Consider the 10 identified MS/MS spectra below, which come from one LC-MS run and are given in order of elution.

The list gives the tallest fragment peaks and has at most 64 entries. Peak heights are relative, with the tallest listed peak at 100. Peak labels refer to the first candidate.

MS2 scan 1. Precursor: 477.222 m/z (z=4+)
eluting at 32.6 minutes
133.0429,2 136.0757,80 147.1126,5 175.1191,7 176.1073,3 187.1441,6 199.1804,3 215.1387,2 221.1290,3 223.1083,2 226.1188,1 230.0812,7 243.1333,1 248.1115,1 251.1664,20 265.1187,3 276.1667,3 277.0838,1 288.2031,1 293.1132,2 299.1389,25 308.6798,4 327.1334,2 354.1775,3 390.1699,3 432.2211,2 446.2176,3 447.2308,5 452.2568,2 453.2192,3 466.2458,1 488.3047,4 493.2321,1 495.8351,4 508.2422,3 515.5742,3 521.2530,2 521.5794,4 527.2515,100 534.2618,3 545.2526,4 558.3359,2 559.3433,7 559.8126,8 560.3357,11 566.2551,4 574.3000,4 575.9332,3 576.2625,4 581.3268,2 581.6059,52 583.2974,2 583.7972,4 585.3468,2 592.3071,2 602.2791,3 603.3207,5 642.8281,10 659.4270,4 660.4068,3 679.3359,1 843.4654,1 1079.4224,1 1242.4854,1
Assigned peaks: 175.1191 -> y1 +R; 288.2031 -> y2 +L; 251.1664 -> y4²⁺ +GR; 308.6798 -> y5²⁺ +D; 453.2192 -> y7²⁺ +C[+57.0215]E; 602.2791 -> y10²⁺ +NPS; 508.2422 -> y12³⁺ +YR; 527.2515 -> y13³⁺ +G; 581.6059 -> y14³⁺ +Y; 327.1334 -> b2 +YY; 299.1389 -> a2; 133.0429 -> immonium C(cam); 136.0757 -> immonium Y
Match: YYGYRNPSC[+57.0215]EDGRLR
Conf.: very high, 99%
Elemental formula: C81H120N26O26S

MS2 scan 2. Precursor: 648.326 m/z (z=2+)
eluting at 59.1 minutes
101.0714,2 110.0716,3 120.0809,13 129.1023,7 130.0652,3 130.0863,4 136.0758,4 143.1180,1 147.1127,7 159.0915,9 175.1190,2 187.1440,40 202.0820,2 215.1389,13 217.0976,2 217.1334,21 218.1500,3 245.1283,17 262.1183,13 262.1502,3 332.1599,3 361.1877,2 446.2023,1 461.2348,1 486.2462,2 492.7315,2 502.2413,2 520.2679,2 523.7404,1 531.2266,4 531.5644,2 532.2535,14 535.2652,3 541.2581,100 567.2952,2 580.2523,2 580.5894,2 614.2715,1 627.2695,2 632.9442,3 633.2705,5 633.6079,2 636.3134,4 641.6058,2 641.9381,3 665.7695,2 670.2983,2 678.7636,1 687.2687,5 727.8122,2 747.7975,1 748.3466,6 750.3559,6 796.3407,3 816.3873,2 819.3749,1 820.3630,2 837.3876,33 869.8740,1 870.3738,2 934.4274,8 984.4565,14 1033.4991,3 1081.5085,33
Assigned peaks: 175.1190 -> y1 +R; 262.1502 -> y2 +S; 535.2652 -> y4 +C[+57.0215]I; 636.3134 -> y5 +T; 750.3559 -> y6 +N; 837.3876 -> y7 +S; 984.4565 -> y8 +F; 492.7315 -> y8²⁺; 1081.5085 -> y9 +P; 541.2581 -> y9²⁺; 215.1389 -> b2 +TL; 819.3749 -> y7-H2O; 820.3630 -> y7-NH3; 532.2535 -> y9-H2O²⁺; 187.1440 -> a2; 202.0820 -> internal SN; 217.1334 -> internal PF-CO; 245.1283 -> internal PF; 332.1599 -> internal PFS; 446.2023 -> internal PFSN; 120.0809 -> immonium F
Match: TLPFSNTC[+57.0215]ISR
Conf.: very high, 99%
Elemental formula: C55H90N16O18S

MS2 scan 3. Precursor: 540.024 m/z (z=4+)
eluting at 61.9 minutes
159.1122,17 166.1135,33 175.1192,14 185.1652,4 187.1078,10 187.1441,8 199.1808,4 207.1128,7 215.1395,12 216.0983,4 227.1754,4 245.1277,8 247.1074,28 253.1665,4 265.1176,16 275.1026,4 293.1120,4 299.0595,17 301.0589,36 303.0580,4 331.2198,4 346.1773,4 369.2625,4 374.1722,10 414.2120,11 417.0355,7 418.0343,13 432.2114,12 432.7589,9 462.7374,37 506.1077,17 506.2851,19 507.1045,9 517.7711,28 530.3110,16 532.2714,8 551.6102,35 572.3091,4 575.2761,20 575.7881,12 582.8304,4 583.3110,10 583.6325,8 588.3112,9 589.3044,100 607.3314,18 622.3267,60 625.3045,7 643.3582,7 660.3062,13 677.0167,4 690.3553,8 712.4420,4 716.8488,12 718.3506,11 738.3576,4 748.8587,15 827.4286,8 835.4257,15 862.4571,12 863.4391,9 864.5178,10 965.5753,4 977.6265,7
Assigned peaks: 175.1192 -> y1 +R; 331.2198 -> y2 +R; 166.1135 -> y2²⁺; 517.7711 -> y9²⁺; 748.8587 -> y13²⁺; 551.6102 -> y14³⁺ +R; 589.3044 -> y15³⁺ +L; 622.3267 -> y16³⁺ +V; 293.1120 -> b2 +EY; 275.1026 -> b2-H2O; 374.1722 -> b3-H2O; 643.3582 -> b5-H2O; 265.1176 -> a2; 369.2625 -> internal VLR
Match: EYVLRPSYN[+0.9840]GSFVTPDRR
Conf.: high, 90%
Elemental formula: C96H145N27O30

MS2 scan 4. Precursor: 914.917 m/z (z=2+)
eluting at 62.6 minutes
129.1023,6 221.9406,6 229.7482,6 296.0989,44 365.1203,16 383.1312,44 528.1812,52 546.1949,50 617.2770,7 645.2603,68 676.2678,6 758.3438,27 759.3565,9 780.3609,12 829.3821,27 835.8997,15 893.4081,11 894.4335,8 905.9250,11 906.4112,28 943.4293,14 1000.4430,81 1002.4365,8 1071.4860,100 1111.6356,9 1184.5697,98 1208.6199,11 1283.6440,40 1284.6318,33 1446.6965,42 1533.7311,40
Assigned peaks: 780.3609 -> y6; 943.4293 -> y7 +Y; 1000.4430 -> y8 +G; 1071.4860 -> y9 +A; 1184.5697 -> y10 +I; 1283.6440 -> y11 +V; 1446.6965 -> y12 +Y; 1533.7311 -> y13 +S; 835.8997 -> y14²⁺ +H; 296.0989 -> b2 +[+43.0058]-DH; 383.1312 -> b3 +S; 546.1949 -> b4 +Y; 645.2603 -> b5 +V; 758.3438 -> b6 +I; 829.3821 -> b7 +A; 365.1203 -> b3-H2O; 528.1812 -> b4-H2O; 906.4112 -> precursor-NH3²⁺
Match: [+43.0058]-DHSYVIAGYYQANER
Conf.: very high, 99%
Elemental formula: C80H113N23O27

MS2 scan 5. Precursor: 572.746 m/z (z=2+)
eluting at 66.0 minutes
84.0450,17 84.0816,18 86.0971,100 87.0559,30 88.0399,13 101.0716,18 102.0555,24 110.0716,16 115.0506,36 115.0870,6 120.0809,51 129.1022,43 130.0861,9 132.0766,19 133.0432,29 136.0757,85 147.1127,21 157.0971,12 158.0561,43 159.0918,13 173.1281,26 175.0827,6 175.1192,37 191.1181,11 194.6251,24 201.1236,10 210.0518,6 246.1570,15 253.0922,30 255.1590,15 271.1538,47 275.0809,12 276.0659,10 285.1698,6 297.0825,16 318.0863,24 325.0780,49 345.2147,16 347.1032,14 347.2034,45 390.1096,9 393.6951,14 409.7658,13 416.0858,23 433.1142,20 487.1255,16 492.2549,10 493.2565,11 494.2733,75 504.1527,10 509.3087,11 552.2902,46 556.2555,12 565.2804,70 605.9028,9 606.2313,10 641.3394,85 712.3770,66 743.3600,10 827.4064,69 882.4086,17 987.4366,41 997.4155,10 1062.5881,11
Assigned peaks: 175.1192 -> y1 +R; 246.1570 -> y2 +A; 347.2034 -> y3 +T; 494.2733 -> y4 +F; 641.3394 -> y5 +F; 712.3770 -> y6 +A; 827.4064 -> y7 +D; 987.4366 -> y8 +C[+57.0215]; 158.0561 -> b1 +[+43.0058]-N; 318.0863 -> b2 +C[+57.0215]; 433.1142 -> b3 +D; 504.1527 -> b4 +A; 416.0858 -> b3-NH3; 487.1255 -> b4-NH3; 347.1032 -> internal C[+57.0215]DA; 87.0559 -> immonium N; 88.0399 -> immonium D; 120.0809 -> immonium F; 133.0432 -> immonium C(cam)
Match: [+43.0058]-NC[+57.0215]DAFFTAR
Conf.: very high, 99%
Elemental formula: C48H69N15O16S

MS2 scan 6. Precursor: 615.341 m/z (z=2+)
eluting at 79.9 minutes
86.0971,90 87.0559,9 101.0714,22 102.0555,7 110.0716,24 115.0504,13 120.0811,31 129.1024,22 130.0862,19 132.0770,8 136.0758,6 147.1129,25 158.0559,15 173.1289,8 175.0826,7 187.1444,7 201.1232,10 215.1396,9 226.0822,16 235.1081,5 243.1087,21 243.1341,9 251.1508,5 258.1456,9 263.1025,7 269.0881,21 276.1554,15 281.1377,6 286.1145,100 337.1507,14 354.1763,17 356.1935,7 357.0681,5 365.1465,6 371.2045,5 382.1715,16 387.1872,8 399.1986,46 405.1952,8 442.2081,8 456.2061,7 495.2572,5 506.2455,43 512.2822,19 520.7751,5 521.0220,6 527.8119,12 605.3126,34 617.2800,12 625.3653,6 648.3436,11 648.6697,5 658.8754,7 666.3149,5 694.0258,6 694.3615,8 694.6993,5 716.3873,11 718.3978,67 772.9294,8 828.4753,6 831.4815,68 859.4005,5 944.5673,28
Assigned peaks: 147.1129 -> y1 +K; 276.1554 -> y2 +E; 405.1952 -> y3 +E; 506.2455 -> y4 +T; 605.3126 -> y5 +V; 718.3978 -> y6 +L; 831.4815 -> y7 +L; 944.5673 -> y8 +L; 158.0559 -> b1 +[+43.0058]-N; 286.1145 -> b2 +Q; 399.1986 -> b3 +L; 512.2822 -> b4 +L; 625.3653 -> b5 +L; 129.1024 -> y1-H2O; 130.0862 -> y1-NH3; 258.1456 -> y2-H2O; 387.1872 -> y3-H2O; 527.8119 -> y9-H2O²⁺; 269.0881 -> b2-NH3; 382.1715 -> b3-NH3; 495.2572 -> b4-NH3; 371.2045 -> a3; 173.1289 -> internal VT-CO; 201.1232 -> internal VT; 86.0971 -> immonium L/I; 87.0559 -> immonium N; 101.0714 -> immonium Q; 102.0555 -> immonium E
Match: [+43.0058]-NQLLLVTEEK
Conf.: very high, 99%
Elemental formula: C53H92N14O19

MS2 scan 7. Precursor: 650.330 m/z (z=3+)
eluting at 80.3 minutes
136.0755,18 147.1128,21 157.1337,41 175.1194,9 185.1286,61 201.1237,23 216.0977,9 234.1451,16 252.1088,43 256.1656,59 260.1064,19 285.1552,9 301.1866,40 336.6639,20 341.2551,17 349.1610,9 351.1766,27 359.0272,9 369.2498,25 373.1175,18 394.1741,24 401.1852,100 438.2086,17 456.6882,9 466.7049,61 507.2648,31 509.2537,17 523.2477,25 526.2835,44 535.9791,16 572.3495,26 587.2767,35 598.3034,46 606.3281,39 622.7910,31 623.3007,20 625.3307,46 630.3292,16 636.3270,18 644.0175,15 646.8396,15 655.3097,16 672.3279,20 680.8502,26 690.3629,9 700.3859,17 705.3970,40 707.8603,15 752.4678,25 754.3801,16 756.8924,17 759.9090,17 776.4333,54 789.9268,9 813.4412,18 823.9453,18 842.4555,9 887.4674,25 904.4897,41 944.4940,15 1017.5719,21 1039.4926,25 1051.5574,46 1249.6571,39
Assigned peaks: 147.1128 -> y1 +K; 234.1451 -> y2 +S; 394.1741 -> y3 +C[+57.0215]; 507.2648 -> y4 +L; 606.3281 -> y5 +V; 705.3970 -> y6 +V; 776.4333 -> y7 +A; 904.4897 -> y8 +Q; 1017.5719 -> y9 +L; 707.8603 -> y12²⁺ +HEM; 252.1088 -> b2 +[+43.0058]-AH; 351.1766 -> b3 +V; 438.2086 -> b4 +S; 672.3279 -> b6 +PH; 336.6639 -> b6²⁺; 401.1852 -> b7²⁺ +E; 466.7049 -> b8²⁺ +M; 523.2477 -> b9²⁺ +L; 587.2767 -> b10²⁺ +Q; 622.7910 -> b11²⁺ +A; 887.4674 -> y8-NH3; 630.3292 -> y11-H2O²⁺
Match: [+43.0058]-AHVSPHEMLQAVVLC[+57.0215]SK
Conf.: very high, 99%
Elemental formula: C83H137N25O25S2

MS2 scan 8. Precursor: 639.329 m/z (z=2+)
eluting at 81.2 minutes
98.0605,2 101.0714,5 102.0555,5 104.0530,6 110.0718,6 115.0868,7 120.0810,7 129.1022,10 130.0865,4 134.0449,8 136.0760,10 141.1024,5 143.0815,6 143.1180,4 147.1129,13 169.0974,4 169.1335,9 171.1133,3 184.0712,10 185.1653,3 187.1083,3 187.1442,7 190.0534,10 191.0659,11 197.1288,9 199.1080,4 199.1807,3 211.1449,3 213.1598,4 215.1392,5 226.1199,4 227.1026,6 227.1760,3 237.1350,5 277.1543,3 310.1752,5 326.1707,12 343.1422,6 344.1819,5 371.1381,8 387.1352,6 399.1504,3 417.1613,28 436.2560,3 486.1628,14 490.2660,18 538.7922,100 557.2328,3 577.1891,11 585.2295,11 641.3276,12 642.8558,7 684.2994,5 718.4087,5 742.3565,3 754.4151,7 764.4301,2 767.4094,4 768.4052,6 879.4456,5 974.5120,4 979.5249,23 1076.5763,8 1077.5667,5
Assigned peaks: 147.1129 -> y1 +K; 310.1752 -> y2 +Y; 641.3276 -> y5 +PSF; 754.4151 -> y6 +L; 979.5249 -> y8 +PQ; 490.2660 -> y8²⁺; 1076.5763 -> y9 +P; 538.7922 -> y9²⁺; 129.1022 -> y1-H2O; 130.0865 -> y1-NH3; 184.0712 -> b2-H2O; 436.2560 -> internal PPQL; 101.0714 -> immonium Q; 120.0810 -> immonium F; 136.0760 -> immonium Y
Match: [+43.0058]-SAPPQLPSFYK
Conf.: very high, 99%
Elemental formula: C60H88N14O17

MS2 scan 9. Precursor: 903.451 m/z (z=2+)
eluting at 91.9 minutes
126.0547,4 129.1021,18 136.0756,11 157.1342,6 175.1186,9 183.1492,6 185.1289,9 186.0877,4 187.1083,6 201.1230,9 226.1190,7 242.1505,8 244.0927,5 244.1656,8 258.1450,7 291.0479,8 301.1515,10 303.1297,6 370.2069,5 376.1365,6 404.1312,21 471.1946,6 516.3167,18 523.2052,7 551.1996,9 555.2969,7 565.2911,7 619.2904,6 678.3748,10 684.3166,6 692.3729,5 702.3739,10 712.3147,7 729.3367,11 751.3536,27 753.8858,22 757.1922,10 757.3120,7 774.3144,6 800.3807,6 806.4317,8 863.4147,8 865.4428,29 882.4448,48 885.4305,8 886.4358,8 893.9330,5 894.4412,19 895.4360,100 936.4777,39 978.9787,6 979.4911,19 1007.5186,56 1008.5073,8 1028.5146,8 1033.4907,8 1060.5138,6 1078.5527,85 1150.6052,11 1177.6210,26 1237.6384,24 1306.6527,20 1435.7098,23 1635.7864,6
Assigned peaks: 175.1186 -> y1 +R; 516.3167 -> y4 +ELV; 702.3739 -> y6 +AD; 865.4428 -> y7 +Y; 936.4777 -> y8 +A; 1007.5186 -> y9 +A; 1078.5527 -> y10 +A; 1177.6210 -> y11 +V; 1306.6527 -> y12 +E; 1435.7098 -> y13 +E; 1635.7864 -> y15 +AE; 242.1505 -> b2 +[+42.0106]-KA; 894.4412 -> precursor-H2O²⁺; 136.0756 -> immonium Y
Match: [+42.0106]-KAEEEVAAAYADELVR
Conf.: very high, 98%
Elemental formula: C78H124N20O29

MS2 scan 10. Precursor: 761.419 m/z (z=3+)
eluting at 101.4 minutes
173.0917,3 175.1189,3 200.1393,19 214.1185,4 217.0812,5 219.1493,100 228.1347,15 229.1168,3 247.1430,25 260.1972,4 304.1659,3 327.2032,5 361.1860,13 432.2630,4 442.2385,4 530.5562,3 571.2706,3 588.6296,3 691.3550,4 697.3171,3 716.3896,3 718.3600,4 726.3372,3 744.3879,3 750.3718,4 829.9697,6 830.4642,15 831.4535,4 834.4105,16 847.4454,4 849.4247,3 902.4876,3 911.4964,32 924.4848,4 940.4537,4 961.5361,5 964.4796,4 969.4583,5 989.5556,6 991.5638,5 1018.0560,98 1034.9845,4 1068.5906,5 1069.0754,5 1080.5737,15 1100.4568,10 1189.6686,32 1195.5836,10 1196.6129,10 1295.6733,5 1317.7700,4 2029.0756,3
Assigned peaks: 260.1972 -> y2 +LK; 991.5638 -> y8; 1189.6686 -> y10 +PT; 1317.7700 -> y11 +K; 829.9697 -> y15²⁺; 911.4964 -> y16²⁺ +Y; 989.5556 -> y18²⁺ +GV; 1018.0560 -> y19²⁺ +G; 247.1430 -> b2 +FV; 304.1659 -> b3 +G; 361.1860 -> b4 +G; 964.4796 -> b10; 902.4876 -> y16-H2O²⁺; 442.2385 -> b5-H2O; 219.1493 -> a2; 200.1393 -> internal NI-CO; 214.1185 -> internal VGG; 228.1347 -> internal NI; 327.2032 -> internal KPT; 830.4642 -> y15²⁺ iso1
Match: FVGGVYGGNIKPTPFLC[+57.0215]LTLK with an M+1 precursor
Conf.: high, 90%
Elemental formula: C108H169N25O27S

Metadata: Organism: Homo sapiens. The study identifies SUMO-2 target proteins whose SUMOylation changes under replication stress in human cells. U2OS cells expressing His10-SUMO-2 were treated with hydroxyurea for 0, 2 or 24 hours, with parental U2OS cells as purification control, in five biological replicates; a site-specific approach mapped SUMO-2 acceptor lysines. Conditions of this sample: strain: U2OS; treatment: untreated; time: 0 h; extract: His10-SUMO-2 conjugate purification (denaturing). Peptides were generated by digestion with trypsin. Precursor fragmentation: HCD.